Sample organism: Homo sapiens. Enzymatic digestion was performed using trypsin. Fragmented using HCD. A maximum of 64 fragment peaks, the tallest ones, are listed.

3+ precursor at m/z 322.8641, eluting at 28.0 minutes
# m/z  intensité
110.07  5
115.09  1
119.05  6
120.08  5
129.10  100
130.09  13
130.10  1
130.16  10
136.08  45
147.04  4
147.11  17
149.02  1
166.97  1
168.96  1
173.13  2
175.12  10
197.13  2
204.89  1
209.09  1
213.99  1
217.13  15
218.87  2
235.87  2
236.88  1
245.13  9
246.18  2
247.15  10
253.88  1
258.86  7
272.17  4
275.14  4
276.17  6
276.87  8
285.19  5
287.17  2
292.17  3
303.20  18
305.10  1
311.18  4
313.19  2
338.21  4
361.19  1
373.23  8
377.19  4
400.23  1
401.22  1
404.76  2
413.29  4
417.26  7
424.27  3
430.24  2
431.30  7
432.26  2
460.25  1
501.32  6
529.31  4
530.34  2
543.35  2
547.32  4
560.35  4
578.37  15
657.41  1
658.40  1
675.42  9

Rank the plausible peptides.
- YKPFKGVK 99%

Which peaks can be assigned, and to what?
imm(F) 120.08, y1-H2O+ 129.10, y1-NH3+ 130.09, imm(Y) 136.08, y1+ 147.11, y2+ 246.18, b2-NH3+ 275.14, y3-H2O+ 285.19, b2+ 292.17, y3+ 303.20, y6++ 338.21, int(KPF) 373.23, y4-H2O+ 413.29, int(PFKG) 430.24, y4+ 431.30, int(FKGV) 432.26, int(KPFK) 501.32, int(PFKGV) 529.31, y5+ 578.37, y6-NH3+ 658.40, y6+ 675.42

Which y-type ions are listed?
y1, y2, y3, y4, y5 and y6.

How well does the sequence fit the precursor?
Error +0.7 ppm vs. calculated m/z 322.8639.